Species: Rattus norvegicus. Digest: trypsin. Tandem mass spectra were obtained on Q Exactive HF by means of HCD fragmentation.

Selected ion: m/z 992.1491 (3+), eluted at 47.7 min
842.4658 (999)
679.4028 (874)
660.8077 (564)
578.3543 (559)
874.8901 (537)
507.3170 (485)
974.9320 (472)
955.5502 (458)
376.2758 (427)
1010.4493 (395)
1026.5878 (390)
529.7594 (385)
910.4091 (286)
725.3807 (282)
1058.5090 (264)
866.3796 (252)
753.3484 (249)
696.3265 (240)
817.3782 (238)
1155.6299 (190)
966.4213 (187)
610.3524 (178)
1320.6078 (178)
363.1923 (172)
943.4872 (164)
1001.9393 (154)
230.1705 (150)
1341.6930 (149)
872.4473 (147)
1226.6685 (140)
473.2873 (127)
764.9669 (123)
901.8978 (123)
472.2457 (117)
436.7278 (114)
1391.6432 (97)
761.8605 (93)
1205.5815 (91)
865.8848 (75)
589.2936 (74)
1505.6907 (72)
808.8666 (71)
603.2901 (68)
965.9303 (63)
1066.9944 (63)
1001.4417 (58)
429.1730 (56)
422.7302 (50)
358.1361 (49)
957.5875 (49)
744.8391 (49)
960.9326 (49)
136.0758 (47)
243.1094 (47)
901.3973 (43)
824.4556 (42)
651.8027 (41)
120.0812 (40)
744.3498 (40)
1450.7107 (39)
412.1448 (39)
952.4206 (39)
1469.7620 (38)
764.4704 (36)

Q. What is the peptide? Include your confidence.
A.
- [TMT6plex]-GSVHDFADFDANQDAEALYTAMK[TMT6plex] (high, 99%)

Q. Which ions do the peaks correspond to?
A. 120.0812 F immonium; 136.0758 Y immonium; 230.1705 tag ion; 243.1094 int. NQ; 358.1361 int. NQD; 363.1923 b5^2; 376.2758 y1; 429.1730 int. DANQ; 436.7278 b6^2; 472.2457 b7^2; 507.3170 y2; 529.7594 b8^2; 578.3543 y3; 603.2901 b9^2; 610.3524 b4; 651.8027 b10-H2O^2; 660.8077 b10^2; 679.4028 y4; 696.3265 b11^2; 725.3807 b5; 744.3498 b12-H2O^2; 744.8391 b12-NH3^2; 753.3484 b12^2; 808.8666 b13-NH3^2; 817.3782 b13^2; 824.4556 y5-H2O; 842.4658 y5; 865.8848 b14-H2O^2; 866.3796 b14-NH3^2; 872.4473 b6; 874.8901 b14^2; 901.3973 b15-H2O^2; 901.8978 b15-NH3^2; 910.4091 b15^2; 943.4872 b7; 955.5502 y6; 965.9303 b16-H2O^2; 966.4213 b16-NH3^2; 974.9320 b16^2; 1001.4417 b17-H2O^2; 1001.9393 b17-NH3^2; 1010.4493 b17^2; 1026.5878 y7; 1058.5090 b8; 1066.9944 b18^2; 1155.6299 y8; 1205.5815 b9; 1226.6685 y9; 1320.6078 b10; 1341.6930 y10; 1391.6432 b11; 1469.7620 y11; 1505.6907 b12